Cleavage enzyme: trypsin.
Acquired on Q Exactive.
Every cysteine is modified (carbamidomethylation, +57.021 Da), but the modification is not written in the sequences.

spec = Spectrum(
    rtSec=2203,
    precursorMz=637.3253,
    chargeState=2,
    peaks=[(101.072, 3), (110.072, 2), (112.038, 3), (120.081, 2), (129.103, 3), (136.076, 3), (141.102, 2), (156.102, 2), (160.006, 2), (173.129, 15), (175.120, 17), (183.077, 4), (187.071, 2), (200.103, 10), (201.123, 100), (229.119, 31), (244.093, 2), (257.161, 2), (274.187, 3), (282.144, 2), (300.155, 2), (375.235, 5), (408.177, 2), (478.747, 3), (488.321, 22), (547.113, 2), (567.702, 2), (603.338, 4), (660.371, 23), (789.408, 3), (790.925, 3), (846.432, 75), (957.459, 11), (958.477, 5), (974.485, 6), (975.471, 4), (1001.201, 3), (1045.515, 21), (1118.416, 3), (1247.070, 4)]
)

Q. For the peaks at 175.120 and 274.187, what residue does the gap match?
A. The step is 99.067; valine (V) has residue mass 99.068 and matches it.

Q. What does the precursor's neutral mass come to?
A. Take the m/z, subtract 1.00728, multiply what remains by 2, and you get 1272.636 Da.

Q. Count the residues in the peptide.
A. Number of residues: 12.

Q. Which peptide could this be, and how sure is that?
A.
* DIAQGEGDLTVR: 99%

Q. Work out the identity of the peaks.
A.
* 101.072 = immonium Q
* 175.120 = y1
* 187.071 = int(GE)
* 200.103 = int(AQ)
* 201.123 = a2
* 229.119 = b2
* 244.093 = int(GEG)
* 257.161 = y2-NH3
* 274.187 = y2
* 282.144 = b3-H2O
* 300.155 = b3
* 375.235 = y3
* 478.747 = y9-H2O^2
* 488.321 = y4
* 603.338 = y5
* 660.371 = y6
* 789.408 = y7
* 846.432 = y8
* 957.459 = y9-NH3
* 974.485 = y9
* 1045.515 = y10

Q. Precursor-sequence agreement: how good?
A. Using the theoretical m/z of 637.3228, one obtains an error of +4.0 ppm.

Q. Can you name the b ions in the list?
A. b2 and b3.